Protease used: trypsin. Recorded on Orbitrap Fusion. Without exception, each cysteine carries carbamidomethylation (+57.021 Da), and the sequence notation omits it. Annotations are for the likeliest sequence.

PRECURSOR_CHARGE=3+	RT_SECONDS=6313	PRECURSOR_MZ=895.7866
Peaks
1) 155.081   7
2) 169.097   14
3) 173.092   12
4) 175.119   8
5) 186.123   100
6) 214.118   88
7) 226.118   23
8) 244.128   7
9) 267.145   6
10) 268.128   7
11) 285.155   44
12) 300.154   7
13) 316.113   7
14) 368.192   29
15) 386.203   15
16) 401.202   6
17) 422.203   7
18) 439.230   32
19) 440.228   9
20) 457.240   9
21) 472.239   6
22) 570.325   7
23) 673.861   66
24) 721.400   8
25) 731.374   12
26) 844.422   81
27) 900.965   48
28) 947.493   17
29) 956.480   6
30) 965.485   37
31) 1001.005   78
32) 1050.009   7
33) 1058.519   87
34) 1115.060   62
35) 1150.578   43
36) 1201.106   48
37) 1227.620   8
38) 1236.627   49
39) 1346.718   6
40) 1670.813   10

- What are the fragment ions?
  y1 +R = 175.12, y7 = 721.40, y9 +PE = 947.49, y13 = 1346.72, y13^2 = 673.86, y14^2 +D = 731.37, y16^2 +PE = 844.42, y17^2 +L = 900.97, y18^2 +E = 965.49, y19^2 +A = 1001.01, y20^2 +D = 1058.52, y21^2 +L = 1115.06, y22^2 +A = 1150.58, y23^2 +T = 1201.11, y24^2 +A = 1236.63, b2 +NV = 214.12, b3 +A = 285.16, b4 +T = 386.20, b5 +A = 457.24, b6 +L = 570.33, y16-17 = 1670.81, y18-18^2 = 956.48, y20-17^2 = 1050.01, y24-18^2 = 1227.62, b3-18 = 267.15, b3-17 = 268.13, b4-18 = 368.19, b5-18 = 439.23, a2 = 186.12, internal-AT-18 = 155.08, internal-AT = 173.09, internal-ATA-18 = 226.12, internal-ATA = 244.13, internal-ALD = 300.15, internal-DAE = 316.11, internal-TALD = 401.20

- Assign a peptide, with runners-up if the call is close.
  NVATALDAELPEDAATRPEVFGVGSR, firm, 99%

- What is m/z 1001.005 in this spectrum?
  m/z 1001.005 is y19^2: the last 19 residues (AELPEDAATRPEVFGVGSR), charge 2+.

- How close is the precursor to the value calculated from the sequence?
  Calculation gives m/z 895.7875, hence an error of -1.0 ppm.

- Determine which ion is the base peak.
  m/z 186.123 corresponds to a2, i.e. the first 2 residues (NV), charge 1+, minus CO.

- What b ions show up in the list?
  b2, b3, b4, b5 and b6.